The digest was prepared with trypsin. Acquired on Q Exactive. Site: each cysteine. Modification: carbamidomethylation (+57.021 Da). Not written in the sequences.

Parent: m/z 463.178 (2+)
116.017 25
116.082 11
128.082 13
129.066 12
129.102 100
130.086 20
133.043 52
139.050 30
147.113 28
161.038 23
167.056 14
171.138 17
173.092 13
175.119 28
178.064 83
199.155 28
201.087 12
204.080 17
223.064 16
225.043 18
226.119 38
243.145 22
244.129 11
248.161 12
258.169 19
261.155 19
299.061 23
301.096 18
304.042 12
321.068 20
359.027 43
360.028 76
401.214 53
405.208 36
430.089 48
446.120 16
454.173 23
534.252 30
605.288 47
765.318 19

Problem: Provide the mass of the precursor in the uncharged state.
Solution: 924.341 Da, calculated as (m/z − 1.00728) × 2.

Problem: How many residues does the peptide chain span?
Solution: Peptide length = 8 residues.

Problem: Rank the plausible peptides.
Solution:
  CCAEGSNK | 99%

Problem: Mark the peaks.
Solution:
m/z 147.11: y1
m/z 261.16: y2
m/z 405.21: y4
m/z 534.25: y5
m/z 605.29: y6
m/z 765.32: y7
m/z 321.07: b2
m/z 129.10: y1-H2O
m/z 130.09: y1-NH3
m/z 243.15: y2-H2O
m/z 244.13: y2-NH3
m/z 133.04: a1
m/z 454.17: parent-H2O²⁺